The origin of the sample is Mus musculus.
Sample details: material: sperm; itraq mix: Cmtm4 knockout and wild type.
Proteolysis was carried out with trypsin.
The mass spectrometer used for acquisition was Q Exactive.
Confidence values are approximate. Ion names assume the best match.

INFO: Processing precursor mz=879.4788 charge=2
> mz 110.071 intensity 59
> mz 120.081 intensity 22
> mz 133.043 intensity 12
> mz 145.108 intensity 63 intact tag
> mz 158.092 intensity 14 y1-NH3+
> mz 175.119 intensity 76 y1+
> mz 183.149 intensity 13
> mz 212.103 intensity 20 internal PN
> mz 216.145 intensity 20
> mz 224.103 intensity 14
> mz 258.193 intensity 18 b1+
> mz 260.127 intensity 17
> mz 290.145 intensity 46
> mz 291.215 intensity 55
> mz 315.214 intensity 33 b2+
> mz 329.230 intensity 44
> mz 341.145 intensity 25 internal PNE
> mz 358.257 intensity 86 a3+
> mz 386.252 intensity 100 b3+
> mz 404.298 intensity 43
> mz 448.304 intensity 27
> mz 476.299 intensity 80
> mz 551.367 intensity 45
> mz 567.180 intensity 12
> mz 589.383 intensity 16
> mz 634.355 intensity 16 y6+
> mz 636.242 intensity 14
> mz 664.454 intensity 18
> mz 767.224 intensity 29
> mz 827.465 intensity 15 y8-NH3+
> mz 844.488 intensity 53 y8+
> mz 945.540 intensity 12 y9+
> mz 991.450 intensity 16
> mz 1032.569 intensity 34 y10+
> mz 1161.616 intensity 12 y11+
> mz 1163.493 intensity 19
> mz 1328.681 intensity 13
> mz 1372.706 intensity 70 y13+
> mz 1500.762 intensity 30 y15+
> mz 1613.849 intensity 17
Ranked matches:
1) (itraq4)-IGAPNESTPISTGTLR (0.99)
Mods: an iTRAQ 4-plex tag on the N-terminus
Chemical formula: C72[13C]3H128N21[15N]O26
Intensity explained: 51%
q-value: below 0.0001
Protein match: Protein STPG3 (Stpg3, A2RSX4)
Protein positions: 72-87
Neutral mass: 1756.943 Da